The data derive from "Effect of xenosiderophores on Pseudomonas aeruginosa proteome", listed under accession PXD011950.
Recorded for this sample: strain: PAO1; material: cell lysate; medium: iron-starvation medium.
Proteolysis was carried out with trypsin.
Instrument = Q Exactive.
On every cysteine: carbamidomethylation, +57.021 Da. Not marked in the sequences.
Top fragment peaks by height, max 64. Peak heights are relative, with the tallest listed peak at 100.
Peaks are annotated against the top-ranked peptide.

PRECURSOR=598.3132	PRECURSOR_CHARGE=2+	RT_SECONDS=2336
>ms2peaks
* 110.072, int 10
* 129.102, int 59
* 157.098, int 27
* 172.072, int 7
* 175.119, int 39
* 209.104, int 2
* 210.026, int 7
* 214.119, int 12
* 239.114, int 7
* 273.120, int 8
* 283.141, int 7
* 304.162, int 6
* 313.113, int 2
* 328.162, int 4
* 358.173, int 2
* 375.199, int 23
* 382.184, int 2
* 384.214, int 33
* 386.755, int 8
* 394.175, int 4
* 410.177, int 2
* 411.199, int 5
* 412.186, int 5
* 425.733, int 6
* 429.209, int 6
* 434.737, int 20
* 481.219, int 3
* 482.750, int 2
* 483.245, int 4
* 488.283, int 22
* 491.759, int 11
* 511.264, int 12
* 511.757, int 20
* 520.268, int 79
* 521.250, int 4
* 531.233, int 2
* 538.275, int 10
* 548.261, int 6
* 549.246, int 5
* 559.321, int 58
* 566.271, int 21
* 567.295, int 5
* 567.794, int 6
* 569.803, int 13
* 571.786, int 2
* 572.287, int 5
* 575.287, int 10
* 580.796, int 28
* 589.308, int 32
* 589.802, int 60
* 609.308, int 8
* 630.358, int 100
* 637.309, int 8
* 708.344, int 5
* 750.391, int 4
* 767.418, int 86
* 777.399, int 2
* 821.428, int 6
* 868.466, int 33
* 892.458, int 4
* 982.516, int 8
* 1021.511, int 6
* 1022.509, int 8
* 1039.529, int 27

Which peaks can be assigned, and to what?
  175.119 y1
  304.162 y2
  375.199 y3
  488.283 y4
  559.321 y5
  630.358 y6
  767.418 y7
  384.214 y7(2+)
  868.466 y8
  434.737 y8(2+)
  982.516 y9
  491.759 y9(2+)
  1039.529 y10
  520.268 y10(2+)
  569.803 y11(2+)
  157.098 b2
  214.119 b3
  328.162 b4
  429.209 b5
  566.271 b6
  637.309 b7
  708.344 b8
  821.428 b9
  892.458 b10
  1021.511 b11
  358.173 y3-NH3
  750.391 y7-NH3
  425.733 y8-H2O(2+)
  482.750 y9-H2O(2+)
  483.245 y9-NH3(2+)
  1022.509 y10-NH3
  511.757 y10-NH3(2+)
  411.199 b5-H2O
  412.186 b5-NH3
  548.261 b6-H2O
  549.246 b6-NH3
  129.102 a2
  538.275 a6
  609.308 a7
  589.308 p-H2O(2+)
  589.802 p-NH3(2+)
  172.072 int GN
  209.104 int HA
  239.114 int TH
  273.120 int GNT
  410.177 int GNTH
  110.072 H immonium

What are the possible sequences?
GVGNTHAALAER [99%]

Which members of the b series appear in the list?
b2, b3, b4, b5, b6, b7, b8, b9, b10 and b11.

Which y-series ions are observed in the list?
y1, y2, y3, y4, y5, y6, y7, y8, y9, y10 and y11.